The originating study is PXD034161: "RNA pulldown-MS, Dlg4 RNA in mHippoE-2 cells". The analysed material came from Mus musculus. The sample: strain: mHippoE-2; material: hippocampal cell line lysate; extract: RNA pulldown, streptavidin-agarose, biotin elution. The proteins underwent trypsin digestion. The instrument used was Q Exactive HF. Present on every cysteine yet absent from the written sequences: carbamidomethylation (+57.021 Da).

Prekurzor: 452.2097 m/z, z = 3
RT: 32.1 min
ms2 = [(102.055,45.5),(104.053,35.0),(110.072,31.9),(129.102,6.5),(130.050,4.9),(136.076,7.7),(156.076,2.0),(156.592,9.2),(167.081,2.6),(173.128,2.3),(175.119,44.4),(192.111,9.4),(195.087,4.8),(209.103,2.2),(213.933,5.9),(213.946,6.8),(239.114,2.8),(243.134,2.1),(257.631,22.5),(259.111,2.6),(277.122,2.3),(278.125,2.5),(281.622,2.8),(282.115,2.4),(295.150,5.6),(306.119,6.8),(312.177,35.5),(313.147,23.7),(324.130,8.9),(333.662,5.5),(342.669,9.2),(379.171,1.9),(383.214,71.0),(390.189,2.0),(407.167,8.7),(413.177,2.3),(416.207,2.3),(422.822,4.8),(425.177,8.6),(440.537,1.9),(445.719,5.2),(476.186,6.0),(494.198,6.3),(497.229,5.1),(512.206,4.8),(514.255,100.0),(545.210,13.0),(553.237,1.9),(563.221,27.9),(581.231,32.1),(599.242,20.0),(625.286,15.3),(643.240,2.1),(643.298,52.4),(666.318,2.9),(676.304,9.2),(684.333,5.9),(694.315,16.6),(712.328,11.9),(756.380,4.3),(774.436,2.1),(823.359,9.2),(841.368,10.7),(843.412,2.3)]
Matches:
* EGHTSSLEMAHR | 99%
Modifications: none | Molecular formula: C54H87N19O20S | Matched intensity: 82% | Bond coverage: 10 of 11 | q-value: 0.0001 | Protein: Target of EGR1 protein 1 (Toe1, Q9D2E2)
Peak labels: y(1) +R = 175.119, y(2) +H = 312.177, y(2)(2+) = 156.592, y(3) +A = 383.214, y(3)(2+) = 192.111, y(4) +M = 514.255, y(4)(2+) = 257.631, y(5) +E = 643.298, y(6) +L = 756.380, y(7) +S = 843.412, y(10)(3+) +HTS = 390.189, b(3) +EGH = 324.130, b(4) +T = 425.177, b(5) +S = 512.206, b(6) +S = 599.242, b(7) +L = 712.328, b(8) +E = 841.368, y(2)-17 = 295.150, y(4)-17 = 497.229, y(5)-18 = 625.286, y(5)-18(2+) = 313.147, b(3)-18 = 306.119, b(4)-18 = 407.167, b(5)-18 = 494.198, b(6)-18 = 581.231, b(7)-18 = 694.315, b(8)-18 = 823.359, a(1) = 102.055, a(7) = 684.333, int GH = 195.087, int AH = 209.103, int HT = 239.114, int LE = 243.134, int HTSS = 413.177, imm(M) = 104.053, imm(H) = 110.072